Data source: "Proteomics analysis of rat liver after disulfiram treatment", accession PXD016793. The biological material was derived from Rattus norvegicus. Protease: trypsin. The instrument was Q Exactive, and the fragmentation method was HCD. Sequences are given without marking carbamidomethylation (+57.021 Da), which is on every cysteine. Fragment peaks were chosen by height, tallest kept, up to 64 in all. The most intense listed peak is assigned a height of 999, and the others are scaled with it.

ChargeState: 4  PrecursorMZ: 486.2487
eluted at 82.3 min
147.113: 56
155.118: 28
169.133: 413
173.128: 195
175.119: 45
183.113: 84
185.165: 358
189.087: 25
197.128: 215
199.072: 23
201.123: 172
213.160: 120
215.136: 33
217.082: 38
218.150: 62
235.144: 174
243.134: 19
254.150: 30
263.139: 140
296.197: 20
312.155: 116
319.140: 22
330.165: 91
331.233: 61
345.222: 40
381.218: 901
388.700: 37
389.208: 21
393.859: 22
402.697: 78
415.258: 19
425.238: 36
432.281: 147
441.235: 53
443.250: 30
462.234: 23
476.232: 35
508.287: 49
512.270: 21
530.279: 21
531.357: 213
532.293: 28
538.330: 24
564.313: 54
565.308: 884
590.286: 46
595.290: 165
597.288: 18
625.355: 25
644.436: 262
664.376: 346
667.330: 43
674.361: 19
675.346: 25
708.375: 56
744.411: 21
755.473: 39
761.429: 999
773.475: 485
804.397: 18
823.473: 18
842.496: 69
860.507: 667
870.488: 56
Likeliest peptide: RFHPEHFLDAQGNFVK (confidence 0.90)
Modified residues: none; Theoretical neutral mass: 1940.9646 Da; Mass error: +0.6 ppm; Share of listed intensity explained: 8%; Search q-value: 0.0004; Cleavage: one end was not made by the enzyme; Order not shown by the fragments: R1-H3, P4-E5, L8-D9, A10-Q11, F14-V15
Identified fragments: y3++ = 197.128 | b6++ = 402.697 | y1 = 147.113 | y5 = 564.313 | b3 = 441.235 | b9++ = 590.286 | b5 = 667.330 | b7++ = 476.232 | y4++ = 254.150 | y6-NH3 = 675.346 | b9+++ = 393.859